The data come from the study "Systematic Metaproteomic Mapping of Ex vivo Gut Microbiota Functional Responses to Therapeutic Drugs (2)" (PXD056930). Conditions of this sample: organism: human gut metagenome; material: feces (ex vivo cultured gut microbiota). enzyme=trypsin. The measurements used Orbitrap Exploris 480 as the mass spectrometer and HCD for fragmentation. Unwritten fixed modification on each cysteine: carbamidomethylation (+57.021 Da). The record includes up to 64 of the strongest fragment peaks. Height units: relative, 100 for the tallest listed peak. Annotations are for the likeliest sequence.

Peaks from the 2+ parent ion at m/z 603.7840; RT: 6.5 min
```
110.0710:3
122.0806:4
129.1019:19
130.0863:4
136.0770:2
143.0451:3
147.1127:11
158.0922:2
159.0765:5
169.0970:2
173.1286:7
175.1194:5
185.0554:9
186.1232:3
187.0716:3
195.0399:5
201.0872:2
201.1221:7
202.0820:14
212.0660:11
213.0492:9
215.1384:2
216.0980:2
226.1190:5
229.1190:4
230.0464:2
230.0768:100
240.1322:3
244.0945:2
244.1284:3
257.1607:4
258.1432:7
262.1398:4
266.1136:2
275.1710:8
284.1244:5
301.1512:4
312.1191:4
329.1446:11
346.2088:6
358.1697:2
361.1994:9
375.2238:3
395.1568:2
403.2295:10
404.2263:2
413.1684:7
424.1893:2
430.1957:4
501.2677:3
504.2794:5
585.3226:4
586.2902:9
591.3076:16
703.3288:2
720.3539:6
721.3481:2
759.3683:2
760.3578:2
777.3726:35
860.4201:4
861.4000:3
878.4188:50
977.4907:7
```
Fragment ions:
- 147.11: y1
- 275.17: y2
- 346.21: y3
- 403.23: y4
- 504.28: y5
- 591.31: y6
- 720.35: y7
- 777.37: y8
- 878.42: y9
- 977.49: y10
- 230.08: b2
- 329.14: b3
- 430.20: b4
- 129.10: y1-H2O
- 130.09: y1-NH3
- 257.16: y2-H2O
- 258.14: y2-NH3
- 703.33: y7-NH3
- 759.37: y8-H2O
- 860.42: y9-H2O
- 861.40: y9-NH3
- 212.07: b2-H2O
- 213.05: b2-NH3
- 312.12: b3-NH3
- 413.17: b4-NH3
- 202.08: a2
- 301.15: a3
- 159.08: internal TG
- 173.13: internal VT-CO
- 187.07: internal GE
- 201.12: internal VT
- 358.17: internal TGAQ
Hits:
  DNVTGESTGAQK (confidence 99%)
PTMs: none
Molecular formula: C47H79N15O22
Matched intensity: 78%
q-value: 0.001
Measured neutral mass: 1205.553 Da
Specificity: one end was not made by the enzyme